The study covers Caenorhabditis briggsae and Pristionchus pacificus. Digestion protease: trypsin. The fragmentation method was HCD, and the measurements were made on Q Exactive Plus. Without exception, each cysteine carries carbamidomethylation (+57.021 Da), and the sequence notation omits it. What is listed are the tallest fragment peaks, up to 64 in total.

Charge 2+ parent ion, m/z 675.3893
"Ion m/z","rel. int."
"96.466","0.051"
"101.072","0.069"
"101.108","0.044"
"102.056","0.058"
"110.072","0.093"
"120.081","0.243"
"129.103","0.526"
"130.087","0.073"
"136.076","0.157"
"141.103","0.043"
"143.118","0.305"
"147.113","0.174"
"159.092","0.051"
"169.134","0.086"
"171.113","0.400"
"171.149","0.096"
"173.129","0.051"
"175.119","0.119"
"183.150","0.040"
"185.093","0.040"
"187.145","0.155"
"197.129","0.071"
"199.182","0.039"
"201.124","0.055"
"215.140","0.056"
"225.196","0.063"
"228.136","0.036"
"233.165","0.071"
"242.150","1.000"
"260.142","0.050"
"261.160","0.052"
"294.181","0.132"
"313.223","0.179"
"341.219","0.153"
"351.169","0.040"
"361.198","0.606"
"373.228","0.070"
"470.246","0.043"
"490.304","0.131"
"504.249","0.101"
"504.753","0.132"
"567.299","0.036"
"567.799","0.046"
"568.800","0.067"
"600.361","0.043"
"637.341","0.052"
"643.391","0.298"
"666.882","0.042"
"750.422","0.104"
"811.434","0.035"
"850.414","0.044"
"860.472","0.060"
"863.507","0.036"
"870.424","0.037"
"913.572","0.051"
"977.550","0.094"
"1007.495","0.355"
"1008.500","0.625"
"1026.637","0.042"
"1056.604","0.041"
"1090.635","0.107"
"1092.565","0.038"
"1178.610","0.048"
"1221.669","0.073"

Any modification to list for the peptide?
Yes. To report: oxidation on M7.

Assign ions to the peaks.
m/z 147.11: y1 +K
m/z 294.18: y2 +F
m/z 490.30: y4 +PV
m/z 637.34: y5 +M(ox)
m/z 750.42: y6 +L
m/z 863.51: y7 +I
m/z 977.55: y8 +N
m/z 1090.64: y9 +I
m/z 1221.67: y10 +M
m/z 260.14: b2 +KM
m/z 373.23: b3 +I
m/z 600.36: b5 +NI
m/z 860.47: b7 +LM(ox)
m/z 1056.60: b9 +PV
m/z 129.10: y1-H2O
m/z 130.09: y1-NH3
m/z 1026.64: y9-CH4SO
m/z 470.25: b4-NH3
m/z 101.11: a1
m/z 643.39: prec-CH4SO^2+
m/z 666.88: prec-NH3^2+
m/z 120.08: immonium F

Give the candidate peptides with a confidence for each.
  KMINILM(ox)PVFK	near certain

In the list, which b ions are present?
b2, b3, b5, b7 and b9.

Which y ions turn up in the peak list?
y1, y2, y4, y5, y6, y7, y8, y9 and y10.

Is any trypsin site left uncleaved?
Yes: after K1 (1 in all).

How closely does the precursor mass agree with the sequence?
Expected m/z 675.3878; deviation +2.2 ppm.